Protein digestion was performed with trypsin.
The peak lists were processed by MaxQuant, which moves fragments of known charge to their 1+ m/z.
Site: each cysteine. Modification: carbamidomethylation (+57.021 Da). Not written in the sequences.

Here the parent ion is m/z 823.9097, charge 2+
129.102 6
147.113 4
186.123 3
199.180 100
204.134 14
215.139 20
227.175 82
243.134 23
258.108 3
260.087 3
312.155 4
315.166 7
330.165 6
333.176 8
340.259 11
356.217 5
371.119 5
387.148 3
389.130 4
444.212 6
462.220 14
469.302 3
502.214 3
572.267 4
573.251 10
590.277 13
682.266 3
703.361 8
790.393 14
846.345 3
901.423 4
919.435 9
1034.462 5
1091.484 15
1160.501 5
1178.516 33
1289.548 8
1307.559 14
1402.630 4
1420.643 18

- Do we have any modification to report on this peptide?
  No, nothing to report.

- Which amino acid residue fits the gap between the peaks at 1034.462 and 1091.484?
  The spacing of 57.022 matches glycine (G), whose residue mass is 57.021.

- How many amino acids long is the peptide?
  The peptide is 15 residues long.

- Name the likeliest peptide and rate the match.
  * IILESGDESLQEEGK (prob. 0.99)

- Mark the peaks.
  147.113 y1, 204.134 y2, 333.176 y3, 462.220 y4, 590.277 y5, 703.361 y6, 790.393 y7, 919.435 y8, 1034.462 y9, 1091.484 y10, 1178.516 y11, 1307.559 y12, 1420.643 y13, 227.175 b2, 340.259 b3, 469.302 b4, 129.102 y1-H2O, 186.123 y2-H2O, 315.166 y3-H2O, 444.212 y4-H2O, 572.267 y5-H2O, 573.251 y5-NH3, 901.423 y8-H2O, 1160.501 y11-H2O, 1289.548 y12-H2O, 1402.630 y13-H2O, 199.180 a2, 215.139 int LE-CO, 243.134 int LE, 258.108 int QE, 260.087 int SGD, 312.155 int LES-H2O, 330.165 int LES, 356.217 int ILE, 387.148 int QEE, 389.130 int ESGD